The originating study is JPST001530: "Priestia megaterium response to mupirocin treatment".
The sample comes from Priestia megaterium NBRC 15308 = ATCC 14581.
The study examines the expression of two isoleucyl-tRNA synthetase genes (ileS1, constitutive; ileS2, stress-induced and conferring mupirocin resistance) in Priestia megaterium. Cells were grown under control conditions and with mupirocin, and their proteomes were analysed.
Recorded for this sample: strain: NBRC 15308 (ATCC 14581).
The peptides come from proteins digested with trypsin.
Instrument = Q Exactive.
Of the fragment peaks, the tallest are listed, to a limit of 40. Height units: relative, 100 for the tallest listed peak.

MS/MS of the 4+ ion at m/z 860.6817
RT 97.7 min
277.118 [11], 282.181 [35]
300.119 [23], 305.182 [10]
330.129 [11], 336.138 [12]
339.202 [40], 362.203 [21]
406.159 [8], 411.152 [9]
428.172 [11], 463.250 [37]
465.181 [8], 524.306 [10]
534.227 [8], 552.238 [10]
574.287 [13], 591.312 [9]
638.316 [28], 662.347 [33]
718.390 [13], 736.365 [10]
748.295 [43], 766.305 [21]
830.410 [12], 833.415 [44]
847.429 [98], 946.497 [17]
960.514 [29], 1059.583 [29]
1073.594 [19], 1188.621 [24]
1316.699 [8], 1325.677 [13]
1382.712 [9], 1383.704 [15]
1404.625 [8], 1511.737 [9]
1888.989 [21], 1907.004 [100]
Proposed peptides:
- MGFEEATPIQSETIPLALEGHDLIGQAQTGTGK, 90%
PTMs: none; Formula: C149H239N39O52S; Precursor error: -0.0 ppm; Matched intensity: 64%; Backbone bonds with an ion: 15 of 32; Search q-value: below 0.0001; Stretches of unproven order: M1-F3, E5-T7, P8-L18, G25-Q26, T31-K33
Ion assignments: int FE at 277.118 | int PLA at 282.181 | y3 at 305.182 | int EEA at 330.129 | b3 at 336.138 | int PIQ at 339.202 | y4 at 362.203 | int FEE at 406.159 | y5 at 463.250 | b4 at 465.181 | int PLALE at 524.306 | y6-NH3 at 574.287 | y6 at 591.312 | y7 at 662.347 | b7-H2O at 748.295 | b7 at 766.305 | y9-NH3 at 830.410 | y9 at 847.429 | y10 at 960.514 | y11 at 1073.594 | y12 at 1188.621 | y13 at 1325.677 | y14 at 1382.712 | y14 isotope at 1383.704 | y15 at 1511.737 | y19-NH3 at 1888.989